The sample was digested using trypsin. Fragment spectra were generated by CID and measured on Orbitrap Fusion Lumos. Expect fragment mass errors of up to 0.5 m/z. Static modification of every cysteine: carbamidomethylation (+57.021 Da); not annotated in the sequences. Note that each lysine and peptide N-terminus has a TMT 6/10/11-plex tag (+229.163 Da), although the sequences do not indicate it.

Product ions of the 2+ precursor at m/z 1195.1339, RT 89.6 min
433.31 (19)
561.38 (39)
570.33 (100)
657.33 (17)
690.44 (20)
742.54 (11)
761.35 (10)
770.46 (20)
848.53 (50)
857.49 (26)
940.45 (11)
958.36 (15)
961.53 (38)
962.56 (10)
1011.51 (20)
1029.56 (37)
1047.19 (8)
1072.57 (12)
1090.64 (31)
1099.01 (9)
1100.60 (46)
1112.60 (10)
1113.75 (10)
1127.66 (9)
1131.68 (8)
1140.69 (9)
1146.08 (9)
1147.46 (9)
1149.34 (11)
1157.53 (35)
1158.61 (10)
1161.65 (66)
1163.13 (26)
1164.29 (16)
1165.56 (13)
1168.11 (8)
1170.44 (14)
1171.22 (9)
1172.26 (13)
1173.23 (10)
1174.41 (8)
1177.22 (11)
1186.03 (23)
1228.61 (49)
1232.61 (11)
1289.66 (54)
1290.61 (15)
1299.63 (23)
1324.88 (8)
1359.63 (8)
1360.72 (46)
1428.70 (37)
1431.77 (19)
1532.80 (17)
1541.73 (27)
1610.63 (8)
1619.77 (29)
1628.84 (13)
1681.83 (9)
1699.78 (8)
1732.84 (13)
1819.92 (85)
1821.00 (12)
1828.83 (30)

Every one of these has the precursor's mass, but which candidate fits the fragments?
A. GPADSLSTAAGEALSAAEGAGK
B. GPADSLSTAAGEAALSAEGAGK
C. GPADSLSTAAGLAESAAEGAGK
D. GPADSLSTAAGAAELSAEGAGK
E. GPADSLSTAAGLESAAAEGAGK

Best fit: D

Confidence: 99%
Fragment ions: 433.31 [y2] | 561.38 [y4] | 690.44 [y5] | 761.35 [y6] | 848.53 [y7] | 961.53 [y8] | 1090.64 [y9] | 1161.65 [y10] | 1232.61 [y11] | 1289.66 [y12] | 1360.72 [y13] | 1431.77 [y14] | 1532.80 [y15] | 1619.77 [y16] | 1732.84 [y17] | 1819.92 [y18] | 570.33 [b4] | 657.33 [b5] | 770.46 [b6] | 857.49 [b7] | 958.36 [b8] | 1029.56 [b9] | 1100.60 [b10] | 1157.53 [b11] | 1228.61 [b12] | 1299.63 [b13] | 1428.70 [b14] | 1541.73 [b15] | 1628.84 [b16] | 1699.78 [b17] | 1828.83 [b18] | 940.45 [b8-H2O] | 1011.51 [b9-H2O] | 1681.83 [b17-H2O] | 1072.57 [a10 or y9-H2O] | 1186.03 [parent-H2O^2] | 962.56 [y8 iso1] | 1158.61 [b11 iso1] | 1290.61 [y12 iso1] | 1821.00 [y18 iso1]